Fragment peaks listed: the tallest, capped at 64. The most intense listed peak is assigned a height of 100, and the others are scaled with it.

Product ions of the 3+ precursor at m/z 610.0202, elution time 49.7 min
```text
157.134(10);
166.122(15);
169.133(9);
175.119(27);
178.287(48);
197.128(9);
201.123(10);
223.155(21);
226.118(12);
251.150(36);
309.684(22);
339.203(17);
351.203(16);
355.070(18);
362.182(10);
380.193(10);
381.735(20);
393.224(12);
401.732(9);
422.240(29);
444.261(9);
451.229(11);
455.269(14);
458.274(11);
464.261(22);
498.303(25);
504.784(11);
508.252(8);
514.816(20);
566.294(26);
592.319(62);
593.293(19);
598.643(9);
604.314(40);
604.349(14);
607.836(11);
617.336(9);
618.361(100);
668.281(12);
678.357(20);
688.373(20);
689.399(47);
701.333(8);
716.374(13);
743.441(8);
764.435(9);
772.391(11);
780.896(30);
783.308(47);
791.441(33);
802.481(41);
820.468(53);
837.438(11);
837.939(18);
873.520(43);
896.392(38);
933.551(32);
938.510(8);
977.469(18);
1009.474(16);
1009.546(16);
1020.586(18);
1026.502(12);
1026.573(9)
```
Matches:
1) QNVKPQLFALAPVAGFK [0.90]
Molecular formula: C87H138N22O21
Monoisotopic mass: 1827.0407 Da
Precursor mass error: -1.0 ppm
Explained intensity: 32%
Protein match: N-acetylmuramoyl-L-alanine amidase AmiC (amiC, P63883)
Location: 119-135
Neutral mass: 1827.039 Da
Labelled peaks:
```text
157.134(10) "unassigned";
166.122(15) "unassigned";
169.133(9) "unassigned";
175.119(27) "unassigned";
178.287(48) "unassigned";
197.128(9) "unassigned";
201.123(10) "unassigned";
223.155(21) "unassigned";
226.118(12) "unassigned";
251.150(36) "unassigned";
309.684(22) "y6²⁺";
339.203(17) "internal-PQL";
351.203(16) "y3";
355.070(18) "unassigned";
362.182(10) "unassigned";
380.193(10) "unassigned";
381.735(20) "unassigned";
393.224(12) "unassigned";
401.732(9) "unassigned";
422.240(29) "y4";
444.261(9) "unassigned";
451.229(11) "unassigned";
455.269(14) "unassigned";
458.274(11) "unassigned";
464.261(22) "unassigned";
498.303(25) "unassigned";
504.784(11) "b9-H2O²⁺";
508.252(8) "unassigned";
514.816(20) "unassigned";
566.294(26) "unassigned";
592.319(62) "unassigned";
593.293(19) "unassigned";
598.643(9) "unassigned";
604.314(40) "unassigned";
604.349(14) "prec-NH3³⁺";
607.836(11) "unassigned";
617.336(9) "unassigned";
618.361(100) "y6";
668.281(12) "unassigned";
678.357(20) "b6-NH3";
688.373(20) "unassigned";
689.399(47) "y7";
701.333(8) "unassigned";
716.374(13) "unassigned";
743.441(8) "unassigned";
764.435(9) "unassigned";
772.391(11) "unassigned";
780.896(30) "unassigned";
783.308(47) "unassigned";
791.441(33) "b7-NH3";
802.481(41) "y8";
820.468(53) "unassigned";
837.438(11) "unassigned";
837.939(18) "unassigned";
873.520(43) "y9";
896.392(38) "unassigned";
933.551(32) "unassigned";
938.510(8) "b8-NH3";
977.469(18) "unassigned";
1009.474(16) "unassigned";
1009.546(16) "b9-NH3";
1020.586(18) "y10";
1026.502(12) "unassigned";
1026.573(9) "b9"
```

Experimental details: Organism: Escherichia coli. Recorded for this sample: run type: fraction series; strain: K12; material: affinity pull-down eluate from cell lysate; genotype: SPA-tagged nusG; treatment: anti-FLAG pull-down, bait NusG; extract: sulfo-SDA crosslinked tryptic peptides, peptide size exclusion fraction; fraction: SEC fraction 08. The protease here was trypsin. Spectra from Orbitrap Fusion Lumos.